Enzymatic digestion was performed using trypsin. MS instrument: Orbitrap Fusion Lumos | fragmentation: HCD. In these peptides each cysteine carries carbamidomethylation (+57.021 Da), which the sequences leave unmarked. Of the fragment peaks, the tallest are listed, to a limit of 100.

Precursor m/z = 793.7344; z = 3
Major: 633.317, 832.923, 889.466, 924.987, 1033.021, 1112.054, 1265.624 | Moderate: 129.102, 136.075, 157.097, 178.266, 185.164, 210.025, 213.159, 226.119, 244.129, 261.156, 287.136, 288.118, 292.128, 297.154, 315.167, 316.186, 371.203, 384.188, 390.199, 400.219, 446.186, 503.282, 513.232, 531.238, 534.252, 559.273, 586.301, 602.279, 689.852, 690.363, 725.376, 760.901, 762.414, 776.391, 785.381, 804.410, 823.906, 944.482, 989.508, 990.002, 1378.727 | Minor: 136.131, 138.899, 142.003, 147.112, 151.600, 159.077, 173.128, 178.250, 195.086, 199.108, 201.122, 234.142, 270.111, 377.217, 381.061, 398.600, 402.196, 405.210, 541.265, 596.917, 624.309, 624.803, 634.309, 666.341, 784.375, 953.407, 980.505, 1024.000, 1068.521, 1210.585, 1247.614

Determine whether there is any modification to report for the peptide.
Yes, carbamylation on the N-terminus.

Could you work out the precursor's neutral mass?
From (m/z − 1.00728) × 3 we get 2378.181 Da.

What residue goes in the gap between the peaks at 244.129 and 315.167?
The observed gap, 71.038, agrees with the residue mass of alanine (A), 71.037.

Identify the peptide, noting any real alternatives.
(+43.01)-LSASEALGSAALPSHSSAISQHSK
Reliability: 0.90

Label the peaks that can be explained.
129.102: a1; 147.112: y1; 157.097: b1; 159.077: int(SA); 173.128: int(IS-CO); 201.122: int(IS); 226.119: b2-H2O; 234.142: y2; 244.129: b2; 270.111: int(ASE-H2O); 287.136: int(GSAA); 288.118: int(ASE); 297.154: b3-H2O; 315.167: b3; 371.203: y3; 384.188: b4-H2O; 400.219: int(AISQ); 402.196: b4; 513.232: b5-H2O; 531.238: b5; 541.265: y10^2; 586.301: y5; 602.279: b6; 624.309: y12-H2O^2; 624.803: y12-NH3^2; 633.317: y12^2; 689.852: y13^2; 725.376: y14^2; 760.901: y15^2; 804.410: y16^2; 823.906: y17-H2O^2; 832.923: y17^2; 889.466: y18^2; 924.987: y19^2; 944.482: y9; 980.505: y20-H2O^2; 989.508: y20^2; 990.002: y20^2 M+1; 1024.000: y21-H2O^2; 1033.021: y21^2; 1068.521: y22^2; 1112.054: y23^2; 1247.614: y12-H2O; 1265.624: y12; 1378.727: y13

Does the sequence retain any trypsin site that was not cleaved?
Missed sites: 0.

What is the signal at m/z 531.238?
The m/z 531.238 peak is b5, meaning the first 5 residues (LSASE), charge 1+.

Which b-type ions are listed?
b1, b2, b3, b4, b5 and b6.